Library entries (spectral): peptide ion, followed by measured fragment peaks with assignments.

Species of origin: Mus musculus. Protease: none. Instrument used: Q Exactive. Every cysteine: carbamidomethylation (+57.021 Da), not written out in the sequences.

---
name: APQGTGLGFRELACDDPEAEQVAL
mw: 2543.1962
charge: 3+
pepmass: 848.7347
data:
  101.067: 133
  102.055: 116  # immonium E
  110.071: 72
  115.087: 23
  120.081: 249  # immonium F
  129.065: 60
  129.102: 199
  132.102: 73  # y1
  136.075: 115
  141.102: 39  # a2
  143.117: 33  # internal GL-CO
  147.076: 32
  157.133: 25
  159.091: 60
  169.097: 34  # b2
  171.112: 68  # internal GL
  173.092: 30  # internal EA-CO
  177.102: 59
  199.107: 38  # internal PE-CO
  200.139: 34  # internal QV-CO
  201.086: 125  # internal EA
  203.138: 147  # y2
  226.118: 47  # internal PQ
  227.102: 131  # internal PE
  228.134: 24  # internal QV
  240.097: 89  # internal EQ-H2O
  258.108: 68  # internal EQ
  298.139: 89  # internal PEA
  329.145: 65  # internal AEQ
  391.091: 24  # internal CDD
  409.170: 35
  427.180: 62  # internal PEAE
  455.225: 24  # b5
  555.237: 71  # internal PEAEQ
  943.924: 30
  944.449: 25
  946.241: 22
  984.464: 36
  984.933: 27  # b19-NH3++
  993.451: 23  # b19++
  1048.948: 24
  1057.975: 29  # b20++
  1113.001: 32  # b21-H2O++
  1113.483: 25  # b21-NH3++
  1227.645: 91  # b12
  1298.681: 125  # b13
  1319.679: 34
  1458.703: 44  # b14
  1573.723: 122  # b15
  1617.726: 102
  1670.729: 22
  1670.750: 79  # b16-H2O
  1688.771: 1000  # b16
  1785.808: 201  # b17
  1843.829: 22
  1889.930: 70
  1896.844: 114  # b18-H2O
  1914.856: 875  # b18
  1985.894: 520  # b19
  2114.942: 276  # b20
  2131.969: 105
  2171.975: 37
  2242.990: 343  # b21
  2342.052: 80  # b22
Reliability: highly likely, 90%

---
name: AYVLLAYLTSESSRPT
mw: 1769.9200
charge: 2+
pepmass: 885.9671
data:
  101.069: 80
  102.055: 68  # y1-H2O
  110.071: 141
  120.081: 368
  129.102: 391
  136.075: 306  # immonium Y
  147.076: 50
  159.091: 89
  173.128: 48
  183.149: 61
  185.164: 52  # internal VL-CO
  197.127: 54  # internal LT-H2O
  201.123: 102
  207.112: 131  # a2
  213.158: 47  # internal VL
  215.138: 47  # internal LT
  217.117: 458  # y2
  226.117: 73
  235.107: 465  # b2
  298.211: 53  # internal LLA
  334.174: 575  # b3
  343.126: 49
  348.192: 60  # internal LAY
  373.219: 71  # y3
  397.281: 48  # internal VLLA
  402.239: 53
  405.212: 58
  417.164: 123
  447.259: 308  # b4
  460.248: 103  # y4
  461.276: 87  # internal LLAY
  487.249: 50
  515.322: 72
  518.296: 153
  532.319: 68
  547.283: 263  # y5
  560.341: 176  # b5
  631.377: 173  # b6
  632.391: 50
  648.288: 59
  676.323: 168  # y6
  681.356: 96
  761.375: 47
  763.355: 384  # y7
  794.446: 83  # b7
  864.401: 740  # y8
  916.462: 47
  977.488: 615  # y9
  995.481: 105
  1061.553: 54
  1122.532: 70  # y10-H2O
  1126.601: 130
  1140.544: 950  # y10
  1164.509: 55
  1183.623: 181
  1193.560: 97
  1211.583: 1000  # y11
  1306.653: 50  # y12-H2O
  1324.670: 232  # y12
  1325.658: 240
  1437.753: 212  # y13
  1526.784: 55
  1554.812: 406  # b14
  1556.780: 49
Reliability: almost certain, 99%

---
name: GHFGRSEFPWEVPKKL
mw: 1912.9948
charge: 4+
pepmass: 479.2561
data:
  101.069: 151
  102.055: 251  # immonium E
  110.072: 310  # immonium H
  120.081: 813  # immonium F
  129.102: 1000
  130.065: 301
  132.102: 63  # y1
  136.076: 448
  147.113: 66
  157.134: 64
  159.092: 352  # immonium W
  167.093: 111  # a2
  173.129: 60
  178.061: 92
  185.165: 84
  187.144: 812
  195.088: 261  # b2
  199.108: 148
  201.086: 57
  201.123: 71
  215.139: 111
  225.098: 113
  226.155: 321
  227.103: 133
  260.197: 214  # y2
  285.228: 101
  307.144: 81
  331.165: 144
  354.141: 57
  354.251: 61  # internal PKK
  388.292: 62  # y3
  485.345: 518  # y4
  547.799: 71
  584.415: 66  # y5
  611.849: 88
  683.373: 101
  684.363: 58
  724.335: 74
  771.344: 162
  807.468: 89
  890.427: 109  # a8
  918.419: 649  # b8
  957.521: 212
  1015.474: 438  # b9
  1107.663: 67
  1173.547: 349
  1201.546: 322  # b10
  1280.666: 89
  1330.601: 321  # b11
  1347.775: 61
  1427.698: 73
  1453.737: 77
  1470.747: 238
  1473.793: 82
  1501.823: 95
  1504.814: 198
  1593.923: 319
  1599.793: 178
  1679.825: 141
  1696.847: 323
  1698.868: 62
  1784.958: 127
  2078.189: 96
  2079.224: 94
Reliability: almost certain, 99%

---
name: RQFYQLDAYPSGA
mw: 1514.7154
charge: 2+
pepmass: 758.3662
data:
  101.069: 64  # immonium Q
  102.055: 47
  110.071: 127
  115.087: 23
  120.081: 163  # immonium F
  129.102: 219
  133.043: 25
  133.060: 26
  136.075: 392  # immonium Y
  147.076: 42  # y2
  157.097: 89  # internal PS-CO
  159.091: 51
  167.081: 25  # internal PS-H2O
  171.112: 41
  173.128: 29
  181.097: 25
  183.149: 41
  185.091: 241  # internal PS
  199.107: 32
  201.123: 41
  203.102: 26
  224.102: 46  # internal PSG-H2O
  226.118: 38
  230.112: 21
  234.107: 103  # y3
  240.133: 24
  242.112: 42  # internal PSG
  244.092: 57
  289.112: 26
  313.150: 67  # y4-H2O
  331.160: 755  # y4
  357.175: 24  # internal QLD
  423.196: 38
  432.234: 24  # b3
  457.227: 31
  494.222: 64  # y5
  495.236: 20
  523.230: 31
  595.297: 44  # b4
  722.705: 22
  723.355: 118  # b5
  740.385: 23
  808.446: 33  # a6
  815.332: 21
  829.395: 21
  836.442: 45  # b6
  837.435: 23
  928.414: 25
  929.451: 28
  930.441: 23
  934.437: 33  # b7-NH3
  951.464: 370  # b7
  989.475: 52
  994.506: 23  # a8
  1005.482: 27  # b8-NH3
  1007.552: 24
  1022.497: 452  # b8
  1140.543: 28
  1141.567: 24
  1157.571: 587  # a9
  1159.559: 28
  1167.533: 23
  1185.566: 1000  # b9
  1254.571: 128
Reliability: almost certain, 99%